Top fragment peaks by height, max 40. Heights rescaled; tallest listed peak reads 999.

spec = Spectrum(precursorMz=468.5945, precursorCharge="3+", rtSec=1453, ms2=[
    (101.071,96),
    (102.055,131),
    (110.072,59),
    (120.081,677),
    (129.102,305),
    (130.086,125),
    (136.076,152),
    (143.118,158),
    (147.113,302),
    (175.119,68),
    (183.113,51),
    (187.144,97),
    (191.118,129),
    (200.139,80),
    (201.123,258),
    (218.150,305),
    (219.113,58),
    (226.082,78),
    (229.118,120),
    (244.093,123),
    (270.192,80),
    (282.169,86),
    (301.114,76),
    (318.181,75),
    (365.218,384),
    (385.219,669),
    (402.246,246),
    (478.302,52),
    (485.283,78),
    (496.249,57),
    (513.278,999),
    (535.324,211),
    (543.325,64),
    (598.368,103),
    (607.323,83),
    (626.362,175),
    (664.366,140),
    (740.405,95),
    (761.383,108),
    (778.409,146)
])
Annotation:
mz,ion
101.07,immonium Q
102.06,immonium E
120.08,immonium F
129.10,y1-H2O
130.09,y1-NH3
147.11,y1
183.11,y3²⁺
191.12,int(FA-CO)
200.14,y2-H2O
201.12,y2-NH3
218.15,y2
219.11,int(FA)
229.12,int(ID)
244.09,int(DQ)
270.19,b2
301.11,int(NEG)
318.18,int(GIF)
365.22,y3
385.22,b3
478.30,y4
485.28,a4
496.25,b4-NH3
513.28,b4
535.32,y5
598.37,a5
626.36,b5
664.37,y6
740.41,b6
761.38,y7-NH3
778.41,y7
Likeliest peptide: RIDQLNEGIFAK
ID confidence: 99%
Mods: none
Elemental formula: C62H102N18O19
Calculated mass: 1402.7569 Da
Intensity explained: 85%
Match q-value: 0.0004
From protein: Aminotransferase (dapL2, L7VT25)
Residues the ladder does not order: R1-I2

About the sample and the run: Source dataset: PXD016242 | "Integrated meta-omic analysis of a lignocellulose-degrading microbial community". For digestion, trypsin was used. Instrument: Q Exactive, HCD.